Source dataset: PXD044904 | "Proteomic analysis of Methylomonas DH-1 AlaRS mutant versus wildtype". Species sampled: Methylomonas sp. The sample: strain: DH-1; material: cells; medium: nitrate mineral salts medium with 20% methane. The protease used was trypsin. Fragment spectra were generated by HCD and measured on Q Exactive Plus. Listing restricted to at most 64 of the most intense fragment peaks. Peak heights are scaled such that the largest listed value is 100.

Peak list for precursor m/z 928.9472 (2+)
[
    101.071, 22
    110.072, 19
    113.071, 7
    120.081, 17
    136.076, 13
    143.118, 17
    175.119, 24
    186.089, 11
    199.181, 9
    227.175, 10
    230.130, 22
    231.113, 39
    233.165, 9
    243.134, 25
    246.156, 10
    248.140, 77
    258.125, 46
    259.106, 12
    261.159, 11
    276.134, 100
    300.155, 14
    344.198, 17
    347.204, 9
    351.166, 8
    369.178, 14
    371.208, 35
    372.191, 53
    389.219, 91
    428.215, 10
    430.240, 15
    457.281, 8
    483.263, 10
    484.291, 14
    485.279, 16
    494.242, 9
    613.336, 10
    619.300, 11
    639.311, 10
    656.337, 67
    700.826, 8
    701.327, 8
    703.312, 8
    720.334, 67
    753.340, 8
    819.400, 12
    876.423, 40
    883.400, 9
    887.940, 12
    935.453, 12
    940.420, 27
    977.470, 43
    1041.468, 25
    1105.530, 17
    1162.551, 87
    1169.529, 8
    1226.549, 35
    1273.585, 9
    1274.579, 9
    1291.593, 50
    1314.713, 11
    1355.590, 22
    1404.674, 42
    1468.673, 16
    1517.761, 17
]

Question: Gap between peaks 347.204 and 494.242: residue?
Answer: Gap: 147.038 | Match: methionine (M) with oxidation | Residue mass: 147.035

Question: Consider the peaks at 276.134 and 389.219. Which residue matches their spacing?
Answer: Difference 113.085, in line with leucine or isoleucine (L/I) (residue mass 113.084).

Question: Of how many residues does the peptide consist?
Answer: Number of residues: 16.

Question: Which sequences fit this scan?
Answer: QFILEGQTGYPEM(ox)TAR
ID confidence: 0.99
Other possibilities: none close

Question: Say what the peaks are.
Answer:
101.071 → a1
120.081 → imm F
136.076 → imm Y
175.119 → y1
186.089 → internal GQ
199.181 → internal IL-CO
227.175 → internal IL
233.165 → internal FI-CO
243.134 → internal LE
246.156 → y2
248.140 → a2
258.125 → b2-H2O
259.106 → b2-NH3
261.159 → internal FI
276.134 → b2
300.155 → internal LEG
347.204 → y3
371.208 → b3-H2O
372.191 → b3-NH3
389.219 → b3
428.215 → internal LEGQ
430.240 → y4-CH4SO
484.291 → b4-H2O
485.279 → b4-NH3
494.242 → y4
613.336 → b5-H2O
656.337 → y6-CH4SO
703.312 → y6-NH3
720.334 → y6
819.400 → y7-CH4SO
876.423 → y8-CH4SO
883.400 → y7
940.420 → y8
977.470 → y9-CH4SO
1041.468 → y9
1105.530 → y10-CH4SO
1162.551 → y11-CH4SO
1169.529 → y10
1226.549 → y11
1291.593 → y12-CH4SO
1355.590 → y12
1404.674 → y13-CH4SO
1468.673 → y13
1517.761 → y14-CH4SO

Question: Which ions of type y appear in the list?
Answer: y1, y2, y3, y4, y6, y7, y8, y9, y10, y11, y12 and y13.